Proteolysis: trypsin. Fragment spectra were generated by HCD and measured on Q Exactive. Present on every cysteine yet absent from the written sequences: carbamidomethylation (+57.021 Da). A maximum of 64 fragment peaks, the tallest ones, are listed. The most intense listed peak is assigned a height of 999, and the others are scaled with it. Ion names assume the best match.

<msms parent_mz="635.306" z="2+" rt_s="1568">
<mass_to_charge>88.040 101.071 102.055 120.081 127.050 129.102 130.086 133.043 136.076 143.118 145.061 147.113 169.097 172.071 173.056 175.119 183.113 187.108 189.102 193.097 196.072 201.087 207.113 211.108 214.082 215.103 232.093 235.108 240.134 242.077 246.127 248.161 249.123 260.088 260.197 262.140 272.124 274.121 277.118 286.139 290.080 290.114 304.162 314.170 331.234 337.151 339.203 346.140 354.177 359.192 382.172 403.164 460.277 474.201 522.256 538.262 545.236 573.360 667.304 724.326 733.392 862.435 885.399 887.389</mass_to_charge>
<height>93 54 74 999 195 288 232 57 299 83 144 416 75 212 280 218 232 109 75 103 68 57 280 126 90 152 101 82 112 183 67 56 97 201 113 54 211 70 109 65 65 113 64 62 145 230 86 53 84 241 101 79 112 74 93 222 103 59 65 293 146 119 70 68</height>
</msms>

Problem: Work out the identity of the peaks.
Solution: 147.113 y1 +K | 262.140 y2 +D | 359.192 y3 +P | 522.256 y4 +Y | 885.399 y7 +FTD | 215.103 b2 +VD | 272.124 b3 +G | 129.102 y1-H2O | 130.086 y1-NH3 | 187.108 a2 | 286.139 int. DGL | 88.040 imm(D) | 120.081 imm(F) | 136.076 imm(Y)

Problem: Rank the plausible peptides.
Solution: VDGLFTDYPDK (prob. 99%)

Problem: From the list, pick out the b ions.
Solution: b2 and b3.

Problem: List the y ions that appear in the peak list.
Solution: y1, y2, y3, y4 and y7.

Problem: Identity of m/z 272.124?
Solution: m/z 272.124 represents b3, namely the first 3 residues (VDG), charge 1+.